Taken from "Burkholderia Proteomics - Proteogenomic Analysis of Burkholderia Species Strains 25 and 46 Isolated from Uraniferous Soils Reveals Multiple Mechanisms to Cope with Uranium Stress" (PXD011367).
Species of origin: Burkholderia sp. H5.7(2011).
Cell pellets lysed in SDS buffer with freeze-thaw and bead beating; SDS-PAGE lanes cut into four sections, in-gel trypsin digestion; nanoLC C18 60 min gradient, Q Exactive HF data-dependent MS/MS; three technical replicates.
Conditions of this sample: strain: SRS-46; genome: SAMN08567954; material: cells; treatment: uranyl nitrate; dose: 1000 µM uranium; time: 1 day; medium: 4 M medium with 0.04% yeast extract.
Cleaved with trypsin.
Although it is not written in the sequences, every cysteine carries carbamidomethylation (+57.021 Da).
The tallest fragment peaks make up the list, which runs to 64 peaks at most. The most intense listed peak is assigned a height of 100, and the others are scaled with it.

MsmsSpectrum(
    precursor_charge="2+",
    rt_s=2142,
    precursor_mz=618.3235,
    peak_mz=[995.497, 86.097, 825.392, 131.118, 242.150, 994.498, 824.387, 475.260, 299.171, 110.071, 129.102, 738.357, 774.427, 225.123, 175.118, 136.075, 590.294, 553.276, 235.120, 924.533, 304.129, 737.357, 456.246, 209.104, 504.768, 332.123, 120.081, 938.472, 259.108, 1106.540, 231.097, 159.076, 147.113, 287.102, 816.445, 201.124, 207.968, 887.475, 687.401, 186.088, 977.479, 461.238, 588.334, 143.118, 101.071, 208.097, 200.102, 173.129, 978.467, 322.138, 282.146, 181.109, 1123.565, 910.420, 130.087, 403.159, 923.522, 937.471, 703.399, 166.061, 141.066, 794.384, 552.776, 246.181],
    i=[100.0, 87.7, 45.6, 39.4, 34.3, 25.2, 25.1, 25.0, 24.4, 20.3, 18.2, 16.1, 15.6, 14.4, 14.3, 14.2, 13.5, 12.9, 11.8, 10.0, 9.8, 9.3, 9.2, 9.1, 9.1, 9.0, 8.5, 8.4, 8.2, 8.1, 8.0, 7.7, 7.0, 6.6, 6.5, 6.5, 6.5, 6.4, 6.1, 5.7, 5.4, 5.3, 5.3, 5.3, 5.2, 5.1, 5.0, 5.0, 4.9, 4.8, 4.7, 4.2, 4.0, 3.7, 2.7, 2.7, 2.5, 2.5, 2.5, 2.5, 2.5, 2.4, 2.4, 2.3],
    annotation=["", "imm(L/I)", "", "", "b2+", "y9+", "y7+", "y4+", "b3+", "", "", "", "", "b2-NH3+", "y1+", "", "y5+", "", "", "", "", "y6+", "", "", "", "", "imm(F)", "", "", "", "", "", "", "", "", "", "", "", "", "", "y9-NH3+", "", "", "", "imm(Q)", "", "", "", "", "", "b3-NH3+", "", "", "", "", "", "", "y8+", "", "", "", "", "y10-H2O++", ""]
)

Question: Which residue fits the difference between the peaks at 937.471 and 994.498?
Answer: With a residue mass of 57.021, glycine (G) matches the gap of 57.027.

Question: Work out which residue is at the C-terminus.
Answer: Arginine [R].

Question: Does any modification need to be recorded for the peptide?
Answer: Modifications to report: none.

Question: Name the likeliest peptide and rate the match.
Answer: LQGLSFDATQR
Estimated confidence: 99%

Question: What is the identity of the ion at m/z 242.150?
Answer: m/z 242.150, ion b2+, the first 2 residues (LQ), charge 1+.

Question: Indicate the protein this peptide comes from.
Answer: DUF3564 family protein (WJ35_24000, A0A1B4LLN3, Burkholderia ubonensis), residues 67 to 77 (shared; other genes: 2).